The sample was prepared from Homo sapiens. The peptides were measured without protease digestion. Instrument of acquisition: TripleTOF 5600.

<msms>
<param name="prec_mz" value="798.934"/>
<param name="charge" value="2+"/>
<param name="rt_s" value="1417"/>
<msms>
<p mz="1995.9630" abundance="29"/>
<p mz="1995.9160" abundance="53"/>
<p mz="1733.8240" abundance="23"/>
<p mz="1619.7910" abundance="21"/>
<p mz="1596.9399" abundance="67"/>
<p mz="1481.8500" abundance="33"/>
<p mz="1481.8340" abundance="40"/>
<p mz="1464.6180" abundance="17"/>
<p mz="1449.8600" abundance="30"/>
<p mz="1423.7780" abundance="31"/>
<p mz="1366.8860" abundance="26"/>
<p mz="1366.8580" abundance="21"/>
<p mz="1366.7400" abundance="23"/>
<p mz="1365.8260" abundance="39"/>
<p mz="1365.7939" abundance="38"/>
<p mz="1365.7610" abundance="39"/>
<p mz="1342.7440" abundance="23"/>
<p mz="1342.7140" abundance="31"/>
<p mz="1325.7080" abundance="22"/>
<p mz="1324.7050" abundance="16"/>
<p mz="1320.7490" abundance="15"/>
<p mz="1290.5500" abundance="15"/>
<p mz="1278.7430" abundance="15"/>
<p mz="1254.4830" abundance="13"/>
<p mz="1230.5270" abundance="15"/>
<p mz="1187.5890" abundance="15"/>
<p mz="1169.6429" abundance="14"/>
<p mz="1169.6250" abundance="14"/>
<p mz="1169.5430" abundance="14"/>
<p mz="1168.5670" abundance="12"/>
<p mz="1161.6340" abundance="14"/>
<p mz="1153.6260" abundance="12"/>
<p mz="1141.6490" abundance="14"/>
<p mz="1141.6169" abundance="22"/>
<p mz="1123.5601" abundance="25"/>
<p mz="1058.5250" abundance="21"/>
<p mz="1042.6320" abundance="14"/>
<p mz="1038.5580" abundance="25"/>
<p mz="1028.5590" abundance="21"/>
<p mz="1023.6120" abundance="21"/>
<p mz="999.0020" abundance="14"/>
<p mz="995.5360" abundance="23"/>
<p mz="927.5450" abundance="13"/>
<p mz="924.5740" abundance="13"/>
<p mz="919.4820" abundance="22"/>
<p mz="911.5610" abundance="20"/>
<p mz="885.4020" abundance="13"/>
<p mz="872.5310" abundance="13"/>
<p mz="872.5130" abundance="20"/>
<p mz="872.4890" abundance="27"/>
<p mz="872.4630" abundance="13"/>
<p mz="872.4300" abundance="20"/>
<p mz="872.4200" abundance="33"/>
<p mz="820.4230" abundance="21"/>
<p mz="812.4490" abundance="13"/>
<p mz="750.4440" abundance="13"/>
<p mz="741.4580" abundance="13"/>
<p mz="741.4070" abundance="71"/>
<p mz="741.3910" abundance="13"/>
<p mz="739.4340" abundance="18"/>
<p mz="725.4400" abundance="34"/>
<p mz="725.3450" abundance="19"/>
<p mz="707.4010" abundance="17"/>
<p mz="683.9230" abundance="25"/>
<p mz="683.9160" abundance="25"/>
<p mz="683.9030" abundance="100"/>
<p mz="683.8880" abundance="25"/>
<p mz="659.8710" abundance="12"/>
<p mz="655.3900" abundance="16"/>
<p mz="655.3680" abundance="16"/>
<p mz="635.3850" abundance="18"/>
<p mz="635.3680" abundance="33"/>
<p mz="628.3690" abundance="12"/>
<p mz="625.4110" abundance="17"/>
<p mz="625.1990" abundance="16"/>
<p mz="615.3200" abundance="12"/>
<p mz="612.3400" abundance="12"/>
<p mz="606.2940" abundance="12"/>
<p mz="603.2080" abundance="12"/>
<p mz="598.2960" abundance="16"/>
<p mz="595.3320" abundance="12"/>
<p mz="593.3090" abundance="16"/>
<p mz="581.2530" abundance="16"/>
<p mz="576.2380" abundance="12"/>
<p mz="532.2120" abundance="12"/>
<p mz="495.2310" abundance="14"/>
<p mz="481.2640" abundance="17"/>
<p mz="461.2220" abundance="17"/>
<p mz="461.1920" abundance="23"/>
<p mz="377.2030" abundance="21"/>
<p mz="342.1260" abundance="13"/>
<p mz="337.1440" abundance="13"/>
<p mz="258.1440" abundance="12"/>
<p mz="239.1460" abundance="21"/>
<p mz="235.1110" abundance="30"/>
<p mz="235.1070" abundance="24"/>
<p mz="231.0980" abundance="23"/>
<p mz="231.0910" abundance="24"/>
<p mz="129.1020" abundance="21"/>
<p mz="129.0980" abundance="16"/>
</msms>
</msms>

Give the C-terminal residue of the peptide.
The residue is proline (P).

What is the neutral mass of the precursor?
Neutral mass = 2 × (m/z − 1.00728) = 1595.853 Da.

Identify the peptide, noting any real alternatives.
DDAPRAVFPSIVGRP, 99%

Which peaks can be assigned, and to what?
628.3690 y6; 725.4400 y7; 872.4890 y8; 1042.6320 y10; 683.9030 y13 2+; 741.4070 y14 2+; 725.3450 b7; 872.4300 b8; 1169.6250 b11; 1325.7080 b13; 1481.8340 b14; 741.3910 b14 2+; 707.4010 y7-H2O; 1278.7430 y12-NH3; 1141.6169 a11